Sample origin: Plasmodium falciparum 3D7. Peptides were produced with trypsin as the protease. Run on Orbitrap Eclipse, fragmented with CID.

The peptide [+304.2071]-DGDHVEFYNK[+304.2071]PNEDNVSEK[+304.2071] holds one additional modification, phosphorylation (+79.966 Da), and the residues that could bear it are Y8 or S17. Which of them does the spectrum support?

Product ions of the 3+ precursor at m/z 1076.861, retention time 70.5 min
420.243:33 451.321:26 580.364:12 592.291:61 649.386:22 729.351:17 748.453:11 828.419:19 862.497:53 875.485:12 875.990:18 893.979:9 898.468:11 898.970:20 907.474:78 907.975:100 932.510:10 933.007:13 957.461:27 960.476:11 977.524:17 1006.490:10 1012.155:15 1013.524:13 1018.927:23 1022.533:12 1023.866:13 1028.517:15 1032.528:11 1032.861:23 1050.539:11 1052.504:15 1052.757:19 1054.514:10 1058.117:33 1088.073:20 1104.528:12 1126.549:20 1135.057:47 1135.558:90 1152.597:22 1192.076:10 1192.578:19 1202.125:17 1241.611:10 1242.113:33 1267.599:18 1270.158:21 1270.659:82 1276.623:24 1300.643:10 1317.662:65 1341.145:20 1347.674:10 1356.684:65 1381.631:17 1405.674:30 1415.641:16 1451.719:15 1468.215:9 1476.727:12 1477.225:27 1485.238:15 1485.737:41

The location is S17: [+304.2071]-DGDHVEFYNK[+304.2071]PNEDNVS[+79.9663]EK[+304.2071]. The ions b10(2+) at 907.474, b14(2+) at 1135.057 and b8 at 1267.599 fit S17 and not Y8.

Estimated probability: 0.99
Assignments: 420.243 b1, 451.321 y1, 580.364 y2, 592.291 b3, 649.386 y3-H3PO4, 729.351 b4, 748.453 y4-H3PO4, 828.419 b5, 862.497 y5-H3PO4, 875.485 y10-H3PO4(2+), 875.990 y10-H3PO4(2+) 13C, 898.468 b10-H2O(2+), 898.970 b10-H2O(2+) 13C, 907.474 b10(2+), 907.975 b10(2+) 13C, 932.510 y11-H3PO4(2+), 933.007 y11-H3PO4(2+) 13C, 957.461 b6, 960.476 y5, 977.524 y6-H3PO4, 1054.514 y12-NH3(2+), 1104.528 b7, 1126.549 b14-NH3(2+), 1135.057 b14(2+), 1135.558 b14(2+) 13C, 1192.076 b15(2+), 1192.578 y14-NH3(2+), 1241.611 b16(2+), 1242.113 y15-NH3(2+), 1267.599 b8, 1270.158 y16-H3PO4(2+), 1317.662 y9-H3PO4, 1381.631 b9, 1415.641 y9